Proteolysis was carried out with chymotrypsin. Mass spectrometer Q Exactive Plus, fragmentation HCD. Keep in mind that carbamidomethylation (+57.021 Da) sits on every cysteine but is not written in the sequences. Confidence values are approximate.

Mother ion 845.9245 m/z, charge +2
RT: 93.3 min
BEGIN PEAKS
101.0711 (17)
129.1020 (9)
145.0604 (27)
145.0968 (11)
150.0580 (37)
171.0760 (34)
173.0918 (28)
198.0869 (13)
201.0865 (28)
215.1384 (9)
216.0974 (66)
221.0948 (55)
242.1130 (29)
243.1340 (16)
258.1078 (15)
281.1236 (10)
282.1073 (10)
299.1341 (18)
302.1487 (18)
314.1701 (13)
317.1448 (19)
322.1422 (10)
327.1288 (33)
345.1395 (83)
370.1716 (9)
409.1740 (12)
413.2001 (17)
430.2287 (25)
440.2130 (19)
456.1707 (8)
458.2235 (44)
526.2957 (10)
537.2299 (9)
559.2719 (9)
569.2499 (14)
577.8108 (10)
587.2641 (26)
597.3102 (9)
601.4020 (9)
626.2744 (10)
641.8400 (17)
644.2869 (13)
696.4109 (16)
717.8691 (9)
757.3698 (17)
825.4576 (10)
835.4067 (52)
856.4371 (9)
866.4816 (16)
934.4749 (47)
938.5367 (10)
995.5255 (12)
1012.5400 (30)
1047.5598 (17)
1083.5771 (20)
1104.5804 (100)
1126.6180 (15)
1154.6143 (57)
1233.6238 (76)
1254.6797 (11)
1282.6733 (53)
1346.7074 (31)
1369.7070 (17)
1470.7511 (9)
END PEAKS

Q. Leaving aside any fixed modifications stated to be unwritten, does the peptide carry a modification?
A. The answer is no.

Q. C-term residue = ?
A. It is methionine (M).

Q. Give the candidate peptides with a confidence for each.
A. SGAELEGLVRAAQSTAM
Confidence in the match: firm

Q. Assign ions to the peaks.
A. {"imm. Q": 101.0711, "b_2": 145.0604, "TA-CO internal": 145.0968, "y_1": 150.0580, "TA internal": 173.0918, "b_3-H2O": 198.0869, "AE internal": 201.0865, "EL-CO internal": 215.1384, "b_3": 216.0974, "y_2": 221.0948, "EL internal": 243.1340, "GAE internal": 258.1078, "AEL internal": 314.1701, "a_4": 317.1448, "y_3": 322.1422, "b_4-H2O": 327.1288, "b_4": 345.1395, "y_4": 409.1740, "a_5": 430.2287, "b_5-H2O": 440.2130, "b_5": 458.2235, "y_5": 537.2299, "a_6": 559.2719, "b_6-H2O": 569.2499, "b_12(2+)": 577.8108, "b_6": 587.2641, "b_7-H2O": 626.2744, "b_13(2+)": 641.8400, "b_7": 644.2869, "b_8": 757.3698, "y_8": 835.4067, "b_9": 856.4371, "y_9": 934.4749, "b_10": 1012.5400, "y_10": 1047.5598, "b_11": 1083.5771, "y_11": 1104.5804, "a_12": 1126.6180, "b_12": 1154.6143, "y_12": 1233.6238, "a_13": 1254.6797, "b_13": 1282.6733, "y_13": 1346.7074, "b_14": 1369.7070, "b_15": 1470.7511}